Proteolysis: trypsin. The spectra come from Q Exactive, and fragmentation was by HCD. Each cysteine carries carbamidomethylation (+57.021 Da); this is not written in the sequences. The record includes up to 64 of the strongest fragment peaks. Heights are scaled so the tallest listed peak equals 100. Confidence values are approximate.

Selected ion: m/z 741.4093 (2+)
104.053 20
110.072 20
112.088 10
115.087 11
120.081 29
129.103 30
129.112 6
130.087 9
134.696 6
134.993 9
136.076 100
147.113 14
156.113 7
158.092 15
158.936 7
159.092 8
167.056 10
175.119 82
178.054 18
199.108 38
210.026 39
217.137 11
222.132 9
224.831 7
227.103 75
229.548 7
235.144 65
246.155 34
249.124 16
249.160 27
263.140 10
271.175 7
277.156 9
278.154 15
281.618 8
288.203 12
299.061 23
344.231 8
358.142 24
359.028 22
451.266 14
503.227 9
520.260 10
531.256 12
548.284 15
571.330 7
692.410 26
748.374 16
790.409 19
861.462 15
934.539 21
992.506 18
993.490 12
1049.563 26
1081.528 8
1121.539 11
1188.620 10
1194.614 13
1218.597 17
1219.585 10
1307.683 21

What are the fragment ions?
175.119 y1 +R; 288.203 y2 +L; 692.410 y6; 934.539 y8 +IE; 1049.563 y9 +D; 277.156 b2 +IY; 548.284 b4 +RD; 790.409 b6 +IE; 1081.528 b9 +GFS; 1194.614 b10 +L; 158.092 y1-NH3; 271.175 y2-NH3; 531.256 b4-NH3; 249.160 a2; 112.088 immonium R-NH3; 120.081 immonium F; 129.112 immonium R; 136.076 immonium Y

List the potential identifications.
IYRDIEGFSLLR 99%

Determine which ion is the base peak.
m/z 136.076 is due to immonium Y, that is, the immonium ion of tyrosine.

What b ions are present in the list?
b2, b4, b6, b9 and b10.